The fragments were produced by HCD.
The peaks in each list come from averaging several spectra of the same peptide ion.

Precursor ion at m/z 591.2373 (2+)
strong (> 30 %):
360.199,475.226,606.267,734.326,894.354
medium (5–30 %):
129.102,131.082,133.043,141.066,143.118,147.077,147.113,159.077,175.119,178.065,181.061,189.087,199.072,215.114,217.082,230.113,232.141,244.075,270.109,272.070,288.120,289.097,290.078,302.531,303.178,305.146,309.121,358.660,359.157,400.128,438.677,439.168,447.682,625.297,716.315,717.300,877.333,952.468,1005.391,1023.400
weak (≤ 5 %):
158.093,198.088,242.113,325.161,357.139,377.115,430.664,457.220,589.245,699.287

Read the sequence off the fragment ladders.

Precursor record: m/z 591.2373 | charge 2+ | neutral mass 1180.460 Da.

y ions in order from the C-terminus, measured from water plus a proton (19.018):
y1 175.119: +156.101 = R
y2 232.141: +57.022 = G
y3 303.178: +71.037 = A
y4 360.199: +57.021 = G
y5 475.226: +115.027 = D
y6 606.267: +131.041 = M
y7 734.326: +128.059 = Q
y(n) 894.354: +160.028 = a gap (could be C + G, in either order)
y(n) 1023.400: +129.046 = E
What is left from the last y ion to MH+: 158.07 = a gap (could be A + S, or G + T, in either order)

Stepping through the b ions from the N-terminus, beginning from a proton (1.007):
b2 159.077: +158.070 = a gap (could be A + S, or G + T, in either order)
b3 288.120: +129.043 = E

Partial sequence: (158.070 Da)E(160.028 Da)QMDGAGR.

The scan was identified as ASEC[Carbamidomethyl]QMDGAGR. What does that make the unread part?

Gap 158.070 -> AS (158.069)
Gap 160.028 -> C[Carbamidomethyl] (160.031)
Total: 1180.460 Da calculated, 1180.460 Da from the precursor.

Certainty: 0.99
Annotation: a2 131.082, imm. C(cam) 133.043, b2-H2O 141.066, y1-NH3 158.093, b2 159.077, y1 175.119, internal SE-CO 189.087, internal SE-H2O 199.072, y2-NH3 215.114, internal SE 217.082, y2 232.141, b3-H2O 270.109, internal EC[Carbamidomethyl]-H2O 272.070, b3 288.120, internal C[Carbamidomethyl]Q 289.097, internal EC[Carbamidomethyl] 290.078, y3 303.178, y7-H2O 2+ 358.660, y7-NH3 2+ 359.157, y4 360.199, internal SEC[Carbamidomethyl] 377.115, y8-H2O 2+ 438.677, y8-NH3 2+ 439.168, y8 2+ 447.682, y5-H2O 457.220, y5 475.226, y6-NH3 589.245, y6 606.267, y7-H2O 716.315, y7-NH3 717.300, y7 734.326, y8-NH3 877.333, y8 894.354, y9-H2O 1005.391, y9 1023.400